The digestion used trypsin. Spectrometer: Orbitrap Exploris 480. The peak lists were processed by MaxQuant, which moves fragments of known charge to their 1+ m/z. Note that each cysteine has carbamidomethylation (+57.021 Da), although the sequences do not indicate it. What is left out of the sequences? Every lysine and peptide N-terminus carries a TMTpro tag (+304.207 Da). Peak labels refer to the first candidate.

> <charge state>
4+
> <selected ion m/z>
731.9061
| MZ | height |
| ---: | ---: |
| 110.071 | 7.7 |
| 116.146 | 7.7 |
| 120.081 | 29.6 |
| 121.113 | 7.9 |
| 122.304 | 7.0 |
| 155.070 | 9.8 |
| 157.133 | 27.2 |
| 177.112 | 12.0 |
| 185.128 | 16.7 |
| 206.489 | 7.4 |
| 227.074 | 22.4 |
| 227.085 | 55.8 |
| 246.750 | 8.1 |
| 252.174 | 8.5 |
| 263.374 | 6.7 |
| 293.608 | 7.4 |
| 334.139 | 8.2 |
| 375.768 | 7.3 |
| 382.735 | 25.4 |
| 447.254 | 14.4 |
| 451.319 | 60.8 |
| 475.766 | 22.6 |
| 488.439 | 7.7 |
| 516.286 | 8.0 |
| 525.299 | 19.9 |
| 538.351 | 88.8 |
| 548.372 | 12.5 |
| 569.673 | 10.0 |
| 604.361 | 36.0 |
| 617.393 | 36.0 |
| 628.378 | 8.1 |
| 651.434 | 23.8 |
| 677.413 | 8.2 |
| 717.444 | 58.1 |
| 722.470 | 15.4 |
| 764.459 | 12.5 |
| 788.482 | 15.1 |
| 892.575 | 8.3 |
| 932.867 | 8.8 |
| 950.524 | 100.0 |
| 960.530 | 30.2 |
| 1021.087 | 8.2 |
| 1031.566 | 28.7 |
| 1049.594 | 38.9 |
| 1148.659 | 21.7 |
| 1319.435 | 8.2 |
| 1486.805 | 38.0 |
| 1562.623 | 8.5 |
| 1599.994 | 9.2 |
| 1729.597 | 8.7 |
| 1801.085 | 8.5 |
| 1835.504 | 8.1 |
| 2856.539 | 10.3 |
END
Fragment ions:
ion	m/z
y1 +K	451.319
y2 +S	538.351
y3 +L	651.434
y4 +A	722.470
y6 +GL	892.575
b3 +VAE	604.361
b4 +L	717.444
b5 +A	788.482
b7 +GD	960.530
b8 +A	1031.566
b12	1486.805
What it could be:
1. VAELAGDAIDNIVCSEAGLALSK 0.99
Modified residues: only the fixed ones
Monoisotopic mass: 2923.5822 Da
Precursor mass error: +4.5 ppm
Share of listed intensity explained: 37%
Bond coverage: 11 of 22
Observed mass: 2923.595 Da
Residues whose order the peaks leave open: V1-E3, G6-D7, I9-I12, V13-A17, G18-L19